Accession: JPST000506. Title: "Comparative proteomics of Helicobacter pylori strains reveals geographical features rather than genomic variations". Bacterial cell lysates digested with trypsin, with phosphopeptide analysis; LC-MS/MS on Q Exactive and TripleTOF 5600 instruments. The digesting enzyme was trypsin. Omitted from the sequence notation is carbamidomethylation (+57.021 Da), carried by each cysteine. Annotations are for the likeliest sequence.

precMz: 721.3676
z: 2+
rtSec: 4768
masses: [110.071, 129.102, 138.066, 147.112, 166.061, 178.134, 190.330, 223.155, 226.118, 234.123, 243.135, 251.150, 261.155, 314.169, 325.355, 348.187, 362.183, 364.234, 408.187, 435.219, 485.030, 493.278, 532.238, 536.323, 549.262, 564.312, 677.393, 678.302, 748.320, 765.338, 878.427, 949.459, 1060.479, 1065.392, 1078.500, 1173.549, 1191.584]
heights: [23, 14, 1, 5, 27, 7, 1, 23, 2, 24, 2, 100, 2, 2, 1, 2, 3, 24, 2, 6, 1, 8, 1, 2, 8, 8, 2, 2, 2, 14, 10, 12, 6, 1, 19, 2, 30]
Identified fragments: Imm-H = 110.071, y1-H2O = 129.102, y1 = 147.112, a2 = 223.155, int(IE) = 243.135, b2 = 251.150, y2 = 261.155, int(IEA) = 314.169, y3 = 348.187, b3 = 364.234, y4 = 435.219, b4 = 493.278, y5-NH3 = 532.238, a5 = 536.323, y5 = 549.262, b5 = 564.312, b6 = 677.393, y6 = 678.302, y7-NH3 = 748.320, y7 = 765.338, y8 = 878.427, y9 = 949.459, y10-H2O = 1060.479, y10 = 1078.500, y11 = 1191.584
Sequence: LHIEALSENSSNK (99%)
PTMs: none | Molecular formula: C60H100N18O23 | Monoisotopic mass: 1440.7209 Da | Precursor mass error: -0.2 ppm | Share of listed intensity explained: 82% | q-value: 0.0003 | Precursor neutral mass: 1440.721 Da | Residues the ladder does not order: L1-H2